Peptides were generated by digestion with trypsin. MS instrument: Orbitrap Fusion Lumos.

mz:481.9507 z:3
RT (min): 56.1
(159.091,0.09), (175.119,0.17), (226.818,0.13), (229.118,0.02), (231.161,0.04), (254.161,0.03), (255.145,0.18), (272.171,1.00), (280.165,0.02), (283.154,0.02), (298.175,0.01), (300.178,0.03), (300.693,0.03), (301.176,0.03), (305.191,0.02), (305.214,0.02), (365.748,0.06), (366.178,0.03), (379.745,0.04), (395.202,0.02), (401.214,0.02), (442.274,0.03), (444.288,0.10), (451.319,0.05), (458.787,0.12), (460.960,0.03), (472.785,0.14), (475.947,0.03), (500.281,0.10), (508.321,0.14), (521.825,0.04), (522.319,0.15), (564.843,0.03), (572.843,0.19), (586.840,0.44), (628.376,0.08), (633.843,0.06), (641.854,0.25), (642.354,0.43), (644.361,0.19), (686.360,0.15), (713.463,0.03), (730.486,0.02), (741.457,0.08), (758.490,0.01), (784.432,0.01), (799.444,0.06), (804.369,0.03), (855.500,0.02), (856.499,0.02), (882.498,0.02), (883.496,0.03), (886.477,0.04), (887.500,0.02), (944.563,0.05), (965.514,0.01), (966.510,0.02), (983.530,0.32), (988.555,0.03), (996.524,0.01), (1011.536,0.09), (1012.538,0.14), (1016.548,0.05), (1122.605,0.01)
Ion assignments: y1 (175.119); y2 (272.171); y3 (401.214); y4 (500.281); y5 (686.360); y6 (799.444); y7 (886.477); y8 (983.530); b1++ (231.161); b4 (758.490); b4++ (379.745); b5 (944.563); b5++ (472.785); b6++ (522.319); b7++ (586.840); y2-H2O (254.161); y2-NH3 (255.145); y8-H2O (965.514); y8-NH3 (966.510); b3-NH3 (628.376); b4-NH3 (741.457); a4 (730.486); p-H2O+++ (475.947); int(VE) (229.118); int(PSL-H2O) (280.165); int(PSL) (298.175); immonium W (159.091); whole tag (305.214)
Candidate: [TMTpro]-RPSLWVEPR
Posterior probability: 0.99
Theoretical neutral mass: 1442.8319 Da
Intensity explained: 57%
Bond coverage: 8 of 8
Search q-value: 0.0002
Observed mass: 1442.830 Da
Order not fixed by the main ion series: none